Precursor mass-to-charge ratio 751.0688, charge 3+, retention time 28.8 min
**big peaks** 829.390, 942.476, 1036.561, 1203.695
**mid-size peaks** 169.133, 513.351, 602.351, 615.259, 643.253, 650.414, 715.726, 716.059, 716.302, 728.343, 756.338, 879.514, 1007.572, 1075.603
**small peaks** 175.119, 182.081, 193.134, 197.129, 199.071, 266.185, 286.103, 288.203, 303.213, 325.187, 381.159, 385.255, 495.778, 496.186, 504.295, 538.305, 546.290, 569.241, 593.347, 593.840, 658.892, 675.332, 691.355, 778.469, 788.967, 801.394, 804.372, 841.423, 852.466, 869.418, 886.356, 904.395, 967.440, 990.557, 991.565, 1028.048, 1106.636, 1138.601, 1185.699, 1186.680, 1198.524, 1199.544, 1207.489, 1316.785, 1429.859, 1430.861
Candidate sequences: {"(ac)-M(ox)IPC(cam)DFLIPVQTQHPIRK": "good"}
Chemical formula: C101H163N27O27S2 | Calculated monoisotopic mass: 2250.1653 Da | Mass error: +8.5 ppm | Explained intensity: 40% | Backbone bonds with an ion: 11 of 17 | Precursor neutral mass: 2250.185 Da | Order not shown by the fragments: M1-D5, P15-I16, R17-K18
Fragment matches: y2 303.21 | internal PVQ 325.19 | y8-NH3++ 495.78 | y8++ 504.30 | y4 513.35 | y10-H2O++ 593.35 | y10-NH3++ 593.84 | y10++ 602.35 | y5 650.41 | y11++ 658.89 | internal PVQTQH 691.36 | y6 778.47 | y13++ 788.97 | y7 879.51 | y8-NH3 990.56 | y8 1007.57 | y9 1106.64 | y10-H2O 1185.70 | y10-NH3 1186.68 | y10 1203.70 | y11 1316.79 | y12 1429.86 | y12 M+1 1430.86

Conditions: The sample was prepared from Homo sapiens. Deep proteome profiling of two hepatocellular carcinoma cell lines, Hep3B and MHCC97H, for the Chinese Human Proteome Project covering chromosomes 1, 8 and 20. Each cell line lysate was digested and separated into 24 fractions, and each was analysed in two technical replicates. The technique used to fragment the peptides was HCD.